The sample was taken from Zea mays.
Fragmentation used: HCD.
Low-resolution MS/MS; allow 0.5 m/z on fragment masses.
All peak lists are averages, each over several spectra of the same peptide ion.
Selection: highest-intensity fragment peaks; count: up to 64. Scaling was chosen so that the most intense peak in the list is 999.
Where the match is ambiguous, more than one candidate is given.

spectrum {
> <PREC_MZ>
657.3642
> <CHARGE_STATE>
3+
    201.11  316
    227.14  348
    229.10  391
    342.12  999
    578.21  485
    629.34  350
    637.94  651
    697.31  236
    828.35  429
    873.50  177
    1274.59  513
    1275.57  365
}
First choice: LLDLIKPSYVHIMENGK
Posterior probability: 90%
Next best: none
Molecular formula: C90H148N22O25S
Monoisotopic mass: 1969.0707 Da
Bonds covered: 5 of 16
What each peak is: 227.14 is b2, 342.12 is b3, 578.21 is y5, 637.94 is y11 2+, 697.31 is b12 2+, 828.35 is y7, 1274.59 is y11, 1275.57 is y11 isotope